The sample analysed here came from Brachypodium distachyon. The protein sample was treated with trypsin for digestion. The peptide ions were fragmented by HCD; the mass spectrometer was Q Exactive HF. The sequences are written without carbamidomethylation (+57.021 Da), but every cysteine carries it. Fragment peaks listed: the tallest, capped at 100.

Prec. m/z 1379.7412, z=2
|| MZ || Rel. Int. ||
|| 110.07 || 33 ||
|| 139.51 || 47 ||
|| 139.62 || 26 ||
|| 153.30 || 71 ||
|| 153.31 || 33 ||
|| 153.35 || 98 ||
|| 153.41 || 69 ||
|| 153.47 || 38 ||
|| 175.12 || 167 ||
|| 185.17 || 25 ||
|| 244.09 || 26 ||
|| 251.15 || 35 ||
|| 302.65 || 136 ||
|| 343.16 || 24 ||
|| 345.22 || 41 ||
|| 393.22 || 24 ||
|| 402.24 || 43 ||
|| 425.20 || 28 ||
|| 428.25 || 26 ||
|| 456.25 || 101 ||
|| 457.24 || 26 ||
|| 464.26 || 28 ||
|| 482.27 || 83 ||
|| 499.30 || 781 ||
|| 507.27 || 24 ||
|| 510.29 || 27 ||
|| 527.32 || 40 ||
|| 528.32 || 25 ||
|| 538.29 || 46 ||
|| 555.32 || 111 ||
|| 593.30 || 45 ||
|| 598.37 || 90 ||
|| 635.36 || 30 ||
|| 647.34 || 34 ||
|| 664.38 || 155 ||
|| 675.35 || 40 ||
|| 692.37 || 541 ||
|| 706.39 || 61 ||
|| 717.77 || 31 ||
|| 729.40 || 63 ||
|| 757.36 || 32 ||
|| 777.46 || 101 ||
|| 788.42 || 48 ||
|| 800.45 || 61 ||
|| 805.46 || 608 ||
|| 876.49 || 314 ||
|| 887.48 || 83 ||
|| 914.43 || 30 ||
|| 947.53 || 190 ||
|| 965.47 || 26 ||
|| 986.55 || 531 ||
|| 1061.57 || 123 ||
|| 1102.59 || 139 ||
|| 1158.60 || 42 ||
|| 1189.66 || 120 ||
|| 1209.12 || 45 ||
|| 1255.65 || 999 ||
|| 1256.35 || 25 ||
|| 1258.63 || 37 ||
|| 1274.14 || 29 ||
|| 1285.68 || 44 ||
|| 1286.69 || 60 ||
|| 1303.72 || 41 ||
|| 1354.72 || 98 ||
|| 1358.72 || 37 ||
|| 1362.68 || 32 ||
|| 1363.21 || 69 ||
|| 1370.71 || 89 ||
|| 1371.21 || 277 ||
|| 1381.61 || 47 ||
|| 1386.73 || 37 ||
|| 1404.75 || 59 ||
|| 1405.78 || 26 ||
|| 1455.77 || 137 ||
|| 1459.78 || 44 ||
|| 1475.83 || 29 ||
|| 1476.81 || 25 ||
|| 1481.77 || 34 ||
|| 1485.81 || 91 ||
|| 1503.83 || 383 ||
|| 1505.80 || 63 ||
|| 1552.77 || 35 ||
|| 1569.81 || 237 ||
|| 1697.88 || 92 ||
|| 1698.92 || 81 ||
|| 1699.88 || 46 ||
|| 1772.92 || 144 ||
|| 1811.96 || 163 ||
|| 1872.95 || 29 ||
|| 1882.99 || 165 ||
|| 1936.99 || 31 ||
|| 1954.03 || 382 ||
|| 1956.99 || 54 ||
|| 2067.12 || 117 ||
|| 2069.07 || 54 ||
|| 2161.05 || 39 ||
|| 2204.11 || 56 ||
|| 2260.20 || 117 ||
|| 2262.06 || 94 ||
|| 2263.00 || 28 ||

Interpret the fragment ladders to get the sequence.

The 2+ precursor ion, m/z 1379.7412, has neutral mass 2757.468 Da.

Stepping through the y ions from the C-terminus, beginning from water plus a proton (19.018):
y1 175.12: +156.10 = R
y3 345.22: +170.10 = a gap that could be A + V, or G + L/I
y4 402.24: +57.02 = G
y5 499.30: +97.06 = P
y6 598.37: +99.07 = V
y7 729.40: +131.03 = M
y8 800.45: +71.05 = A
y9 887.48: +87.03 = S
y10 986.55: +99.07 = V
y12 1158.60: +172.05 = a gap that could be D + G
y13 1255.65: +97.05 = P
y14 1354.72: +99.07 = V
y15 1455.77: +101.05 = T
y16 1569.81: +114.04 = N
y18 1811.96: +242.15 = a gap that could be K + N
y19 1882.99: +71.03 = A
y20 1954.03: +71.04 = A
y21 2067.12: +113.09 = L/I
Subtracting the last y ion from MH+: 691.36 = an unresolved gap

Start at 1.007 (a proton) and follow the b series from the N-terminus:
b? 456.25: +455.24 = an unresolved gap
b? 555.32: +99.07 = V
b? 692.37: +137.05 = H
b? 805.46: +113.09 = L/I
b? 876.49: +71.03 = A
b? 947.53: +71.04 = A
b? 1061.57: +114.04 = N
b? 1189.66: +128.09 = K
b? 1303.72: +114.06 = N
b? 1503.83: +200.11 = a gap that could be L/I + S, or T + V
b? 1772.92: +269.09 = an unresolved gap

These steps get as far as [455.24]VHLAANKNTVP[172.05]VSAMVPG[170.10]R, leaving the gaps open. L is written for L/I.

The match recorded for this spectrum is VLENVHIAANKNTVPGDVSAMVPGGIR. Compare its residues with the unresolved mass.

455.24 = VLEN (calculated 455.238)
172.05 = GD (calculated 172.048)
170.10 = GI (calculated 170.106)
Total: 2757.460 Da calculated, 2757.468 Da from the precursor.

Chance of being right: 0.99
Identified fragments: 175.12: y1; 345.22: y3; 402.24: y4; 499.30: y5; 598.37: y6; 729.40: y7; 800.45: y8; 887.48: y9; 986.55: y10; 1158.60: y12; 1255.65: y13; 1354.72: y14; 1455.77: y15; 1569.81: y16; 1697.88: y17; 1811.96: y18; 1882.99: y19; 1954.03: y20; 2067.12: y21; 1102.59: y22++; 1209.12: y24++; 456.25: b4; 555.32: b5; 692.37: b6; 805.46: b7; 876.49: b8; 947.53: b9; 1061.57: b10; 1189.66: b11; 1303.72: b12; 1404.75: b13; 1503.83: b14; 1772.92: b17; 2260.20: b22; 482.27: y5-NH3; 1552.77: y16-NH3; 1936.99: y20-NH3; 538.29: b5-NH3; 675.35: b6-NH3; 788.42: b7-NH3; 1285.68: b12-H2O; 1286.69: b12-NH3; 1386.73: b13-H2O; 1485.81: b14-H2O; 185.17: a2; 428.25: a4; 527.32: a5; 664.38: a6; 777.46: a7; 1475.83: a14; 1370.71: parent-H2O++; 1371.21: parent-NH3++; 244.09: internal EN; 251.15: internal HI; 343.16: internal ENV; 393.22: internal HIAA; 464.26: internal NVHI; 110.07: immonium H